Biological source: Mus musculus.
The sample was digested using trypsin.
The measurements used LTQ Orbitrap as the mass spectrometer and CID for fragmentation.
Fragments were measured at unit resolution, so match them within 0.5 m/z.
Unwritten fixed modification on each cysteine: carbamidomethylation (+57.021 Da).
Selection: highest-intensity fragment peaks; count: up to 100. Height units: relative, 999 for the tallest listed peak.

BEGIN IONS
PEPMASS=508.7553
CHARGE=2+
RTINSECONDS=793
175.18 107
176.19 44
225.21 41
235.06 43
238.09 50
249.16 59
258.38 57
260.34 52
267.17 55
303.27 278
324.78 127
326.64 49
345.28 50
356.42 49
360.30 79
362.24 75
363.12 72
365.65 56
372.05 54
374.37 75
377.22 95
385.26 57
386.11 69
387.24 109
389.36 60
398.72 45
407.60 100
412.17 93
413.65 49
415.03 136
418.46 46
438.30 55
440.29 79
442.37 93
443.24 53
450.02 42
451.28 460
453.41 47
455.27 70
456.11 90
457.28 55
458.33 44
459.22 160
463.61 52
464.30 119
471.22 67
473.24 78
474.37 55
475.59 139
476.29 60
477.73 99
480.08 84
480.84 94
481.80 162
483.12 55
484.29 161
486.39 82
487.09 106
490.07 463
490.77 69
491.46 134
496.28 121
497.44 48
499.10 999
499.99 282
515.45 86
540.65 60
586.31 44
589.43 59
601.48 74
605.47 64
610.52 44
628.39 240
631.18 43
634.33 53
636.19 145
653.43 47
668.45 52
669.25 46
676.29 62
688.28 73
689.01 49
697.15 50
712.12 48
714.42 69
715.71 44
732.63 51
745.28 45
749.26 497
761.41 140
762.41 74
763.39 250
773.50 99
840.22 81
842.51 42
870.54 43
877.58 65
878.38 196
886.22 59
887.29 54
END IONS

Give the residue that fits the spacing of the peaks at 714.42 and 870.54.
Peak-to-peak difference 156.12; matches arginine (R), residue mass 156.10.

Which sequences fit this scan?
DGDTLPDRK - very strong

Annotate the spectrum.
303.27 (y2), 515.45 (y4), 628.39 (y5), 451.28 (y8²⁺), 714.42 (b7), 870.54 (b8), 484.29 (b5-H2O)

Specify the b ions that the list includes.
b7 and b8.

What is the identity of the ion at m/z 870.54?
Peak m/z 870.54 -> b8: the first 8 residues (DGDTLPDR), charge 1+.

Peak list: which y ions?
y2, y4, y5 and y8.

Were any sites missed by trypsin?
Total missed: 1 (after R8).